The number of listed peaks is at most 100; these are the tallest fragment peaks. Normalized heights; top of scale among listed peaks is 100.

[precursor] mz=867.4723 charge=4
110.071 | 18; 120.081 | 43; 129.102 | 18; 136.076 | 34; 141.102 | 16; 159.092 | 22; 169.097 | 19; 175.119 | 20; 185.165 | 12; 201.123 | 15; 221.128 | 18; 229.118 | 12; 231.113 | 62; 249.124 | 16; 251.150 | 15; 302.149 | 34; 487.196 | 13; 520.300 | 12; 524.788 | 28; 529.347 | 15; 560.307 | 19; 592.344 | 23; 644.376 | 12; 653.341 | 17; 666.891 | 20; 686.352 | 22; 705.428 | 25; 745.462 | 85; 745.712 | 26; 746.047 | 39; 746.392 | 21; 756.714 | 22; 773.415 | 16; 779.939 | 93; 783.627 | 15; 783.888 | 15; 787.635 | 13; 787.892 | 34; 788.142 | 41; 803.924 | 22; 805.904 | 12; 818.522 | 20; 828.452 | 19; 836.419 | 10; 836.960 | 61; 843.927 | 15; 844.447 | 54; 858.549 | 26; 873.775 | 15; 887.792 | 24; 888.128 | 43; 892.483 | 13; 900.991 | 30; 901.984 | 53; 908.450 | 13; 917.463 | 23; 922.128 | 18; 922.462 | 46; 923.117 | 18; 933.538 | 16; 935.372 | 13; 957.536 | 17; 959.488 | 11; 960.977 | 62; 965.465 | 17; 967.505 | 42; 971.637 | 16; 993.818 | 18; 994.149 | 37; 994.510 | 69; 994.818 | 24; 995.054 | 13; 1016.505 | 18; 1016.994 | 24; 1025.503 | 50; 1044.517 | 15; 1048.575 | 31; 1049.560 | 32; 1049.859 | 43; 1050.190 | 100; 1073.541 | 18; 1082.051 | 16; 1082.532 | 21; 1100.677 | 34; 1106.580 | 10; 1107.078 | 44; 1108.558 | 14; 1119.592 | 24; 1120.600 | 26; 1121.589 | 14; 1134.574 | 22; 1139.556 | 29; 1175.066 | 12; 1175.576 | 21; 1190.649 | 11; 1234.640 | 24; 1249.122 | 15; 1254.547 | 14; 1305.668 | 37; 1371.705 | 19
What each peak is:
- y6, 745.462
- y7, 858.549
- y8, 971.637
- y9, 1100.677
- b2, 251.150
- b5, 592.344
- b10, 1121.589
- b14 2+, 803.924
- b16 2+, 901.984
- b17 2+, 967.505
- b20 2+, 1134.574
- b20 3+, 756.714
- y1-H2O, 129.102
- b15-NH3 2+, 843.927
- b21-NH3 2+, 1175.576
- immonium H, 110.071
- immonium F, 120.081
- immonium Y, 136.076
Proposed peptides:
- HLEVLQNVGMTRIDPVMYNGVEIIPLQFLK 0.90
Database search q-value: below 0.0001; Protein match: Saccharopine dehydrogenase (Amuc_0148, B2ULU8); Position in protein: 261-290; Observed mass: 3465.860 Da; Order taken from the database: H1-L2, E3-L5, Q6-M10, T11-D14, P15-V16, Y18-G20, P25-K30
Probably mixed in: VILHELLDDAADLESFDTVHNYIAEDQIIR [z=4] - y1 175.119, y4 529.347, y5 644.376, b6 705.428, y6 773.415, b8 933.538, y8 957.536, b9 1048.575, y9 1120.600, b11 1190.649, y10 1234.640, b12 1305.668, y11 1371.705

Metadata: Biological source: Akkermansia muciniphila ATCC BAA-835. Recorded for this sample: strain: MucT (ATCC BAA-835); material: cells; medium: basal medium; treatment: vehicle control; time: 21 h. Peptides were generated by digestion with trypsin. Spectra were acquired by HCD fragmentation; the instrument was Orbitrap Exploris 480.